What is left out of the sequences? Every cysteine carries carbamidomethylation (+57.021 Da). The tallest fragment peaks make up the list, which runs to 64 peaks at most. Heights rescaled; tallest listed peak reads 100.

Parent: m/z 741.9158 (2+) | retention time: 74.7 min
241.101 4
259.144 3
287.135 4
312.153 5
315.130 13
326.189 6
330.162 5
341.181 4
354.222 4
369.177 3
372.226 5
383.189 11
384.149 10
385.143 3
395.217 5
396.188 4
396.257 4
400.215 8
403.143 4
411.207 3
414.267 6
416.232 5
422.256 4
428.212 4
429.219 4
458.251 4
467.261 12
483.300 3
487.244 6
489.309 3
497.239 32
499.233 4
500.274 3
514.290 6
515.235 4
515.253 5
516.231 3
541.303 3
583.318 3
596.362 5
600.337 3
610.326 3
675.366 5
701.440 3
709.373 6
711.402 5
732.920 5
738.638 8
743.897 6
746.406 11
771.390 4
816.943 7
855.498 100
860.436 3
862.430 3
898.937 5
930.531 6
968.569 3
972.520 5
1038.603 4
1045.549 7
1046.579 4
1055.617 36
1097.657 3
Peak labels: y8 = 855.498 | y9 +L = 968.569 | y10 +S = 1055.617 | b4 = 315.130 | b5 +L = 428.212 | b6 +S = 515.253 | y10-NH3 = 1038.603 | b6-H2O = 497.239 | b7-H2O = 610.326 | a4 = 287.135 | prec-H2O²⁺ = 732.920 | int PGVNV = 467.261
Possible sequences: {"DAAGLSLPGVNVLEK": "fairly confident"}
Chemical formula: C65H111N17O22
Bonds covered: 4 of 14

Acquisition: The sample analysed here came from Flavobacterium johnsoniae. The sample: medium: CYE medium. Proteolytic enzyme: trypsin. The experiment used timsTOF Pro as its mass spectrometer.